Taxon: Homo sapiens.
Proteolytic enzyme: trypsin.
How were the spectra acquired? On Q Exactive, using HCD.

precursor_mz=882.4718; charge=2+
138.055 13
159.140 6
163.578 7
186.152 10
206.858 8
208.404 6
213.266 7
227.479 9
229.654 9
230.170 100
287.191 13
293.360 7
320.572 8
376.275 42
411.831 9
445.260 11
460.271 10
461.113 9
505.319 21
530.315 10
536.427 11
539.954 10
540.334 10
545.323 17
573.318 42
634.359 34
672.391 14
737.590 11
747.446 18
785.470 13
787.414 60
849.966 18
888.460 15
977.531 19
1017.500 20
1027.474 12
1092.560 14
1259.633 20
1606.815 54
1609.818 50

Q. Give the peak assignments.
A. 230.17 is cleaved tag, 287.19 is b1, 376.28 is y1, 445.26 is b3, 505.32 is y2, 545.32 is a4, 573.32 is b4, 634.36 is y3, 672.39 is b5, 747.45 is y4, 787.41 is b6, 888.46 is b7, 977.53 is y6, 1017.50 is b8, 1092.56 is y7, 1259.63 is b10

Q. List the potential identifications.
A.
1. (tmt)-GGTQVDTEIEEK(tmt), very strong

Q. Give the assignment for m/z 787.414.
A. m/z 787.414 is assigned as b6, that is, the first 6 residues (GGTQVD), charge 1+.